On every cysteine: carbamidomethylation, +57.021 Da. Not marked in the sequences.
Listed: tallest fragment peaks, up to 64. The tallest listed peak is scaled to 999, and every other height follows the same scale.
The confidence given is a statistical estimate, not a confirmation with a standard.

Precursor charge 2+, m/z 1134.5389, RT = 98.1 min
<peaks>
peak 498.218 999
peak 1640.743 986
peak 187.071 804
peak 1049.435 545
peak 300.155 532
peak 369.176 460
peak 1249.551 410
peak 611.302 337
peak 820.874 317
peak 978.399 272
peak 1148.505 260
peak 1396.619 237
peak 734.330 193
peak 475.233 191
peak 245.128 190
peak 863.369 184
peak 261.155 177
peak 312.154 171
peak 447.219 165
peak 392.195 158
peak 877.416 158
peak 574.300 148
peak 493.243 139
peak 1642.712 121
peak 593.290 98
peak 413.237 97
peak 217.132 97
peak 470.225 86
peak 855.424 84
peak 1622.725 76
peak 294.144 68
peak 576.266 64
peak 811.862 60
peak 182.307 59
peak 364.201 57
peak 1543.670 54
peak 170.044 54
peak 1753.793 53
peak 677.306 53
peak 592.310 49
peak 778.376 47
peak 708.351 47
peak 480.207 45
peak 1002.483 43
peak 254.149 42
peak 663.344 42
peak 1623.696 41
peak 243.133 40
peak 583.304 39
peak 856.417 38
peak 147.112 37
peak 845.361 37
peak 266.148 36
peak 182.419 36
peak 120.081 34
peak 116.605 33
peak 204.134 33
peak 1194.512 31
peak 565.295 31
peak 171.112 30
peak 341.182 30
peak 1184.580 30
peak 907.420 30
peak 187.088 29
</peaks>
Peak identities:
- 120.081: imm(F)
- 147.112: y1+
- 171.112: int LG
- 187.071: int GE
- 204.134: y2+
- 217.132: int PF-CO
- 243.133: int EL
- 245.128: int PF
- 261.155: y3+
- 300.155: int LGE
- 312.154: b3-NH3+
- 369.176: b4-NH3+
- 392.195: int PFF
- 413.237: int LGEL
- 447.219: y5+
- 493.243: int PFFT
- 498.218: b5-NH3+
- 576.266: y6+
- 592.310: int PFFTV
- 611.302: b6-NH3+
- 663.344: int PFFTVA
- 677.306: y7+
- 708.351: b7-NH3+
- 734.330: y8+
- 811.862: y16-H2O++
- 820.874: y16++
- 845.361: y9-H2O+
- 855.424: b8-NH3+
- 863.369: y9+
- 877.416: y17++
- 978.399: y10+
- 1002.483: b9-NH3+
- 1049.435: y11+
- 1148.505: y12+
- 1249.551: y13+
- 1396.619: y14+
- 1622.725: y16-H2O+
- 1640.743: y16+
Potential peptides:
1) QSLGELPFFTVADEGTEGEGGK (high, 99%)
Formula: C99H150N24O37
Calculated mass: 2267.0594 Da
Intensity explained: 85%
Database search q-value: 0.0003
Taxon: Marchantia polymorpha
Precursor neutral mass: 2267.063 Da

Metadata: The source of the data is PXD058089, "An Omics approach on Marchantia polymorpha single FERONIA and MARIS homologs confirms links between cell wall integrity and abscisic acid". Species of origin: Marchantia polymorpha. Recorded for this sample: run type: fraction series; material: thallus with rhizoids; pooled conditions: Tak-1, Tak-2, Mpfer-1, Mpmri-1; extract: strong cation exchange fractionation; fraction: SCX fraction 5. The proteins had been digested by trypsin. Instrument used: Q Exactive Plus. Fragmentation used: HCD.